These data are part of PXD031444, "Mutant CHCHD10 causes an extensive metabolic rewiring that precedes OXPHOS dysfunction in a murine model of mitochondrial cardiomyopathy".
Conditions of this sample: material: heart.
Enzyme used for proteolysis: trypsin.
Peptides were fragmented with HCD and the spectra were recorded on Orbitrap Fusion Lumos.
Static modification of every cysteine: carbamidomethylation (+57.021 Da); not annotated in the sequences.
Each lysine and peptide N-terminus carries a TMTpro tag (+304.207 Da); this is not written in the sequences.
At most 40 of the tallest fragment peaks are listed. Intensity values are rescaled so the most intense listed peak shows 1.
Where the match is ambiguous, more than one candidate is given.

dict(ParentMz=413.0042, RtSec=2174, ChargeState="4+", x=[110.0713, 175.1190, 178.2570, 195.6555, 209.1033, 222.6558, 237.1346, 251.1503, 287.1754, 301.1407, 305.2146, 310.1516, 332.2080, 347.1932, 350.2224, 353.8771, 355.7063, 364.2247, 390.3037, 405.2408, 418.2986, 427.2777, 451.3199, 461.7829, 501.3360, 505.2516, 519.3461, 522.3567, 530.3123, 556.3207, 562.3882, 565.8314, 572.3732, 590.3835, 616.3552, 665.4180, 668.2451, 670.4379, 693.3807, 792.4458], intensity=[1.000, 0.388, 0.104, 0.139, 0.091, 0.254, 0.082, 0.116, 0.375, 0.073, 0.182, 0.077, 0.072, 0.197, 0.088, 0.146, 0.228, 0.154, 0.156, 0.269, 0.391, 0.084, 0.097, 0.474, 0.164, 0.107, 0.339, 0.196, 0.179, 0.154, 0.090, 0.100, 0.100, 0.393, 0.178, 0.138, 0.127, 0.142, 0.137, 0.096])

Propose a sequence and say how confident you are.
ITAHLVHELRR
Assignment confidence: confident

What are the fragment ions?
175.1190 y1, 222.6558 y3++, 287.1754 y4++, 355.7063 y5++, 405.2408 y6++, 461.7829 y7++, 530.3123 y8++, 353.8771 y8+++, 565.8314 y9++, 616.3552 y10++, 418.2986 b1, 519.3461 b2, 590.3835 b3, 364.2247 b4++, 427.2777 y3-NH3, 556.3207 y4-NH3, 693.3807 y5-NH3, 347.1932 y5-NH3++, 792.4458 y6-NH3, 501.3360 b2-H2O, 572.3732 b3-H2O, 390.3037 a1, 562.3882 a3, 209.1033 AH internal, 237.1346 VH internal, 251.1503 HL internal, 310.1516 TAH internal, 110.0713 imm(H), 305.2146 tag ion

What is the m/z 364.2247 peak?
What appears at m/z 364.2247 is b4++, namely the first 4 residues (ITAH), charge 2+.

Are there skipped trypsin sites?
1, namely after R10.

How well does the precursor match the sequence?
Using the theoretical m/z of 413.0037, one obtains an error of +1.2 ppm.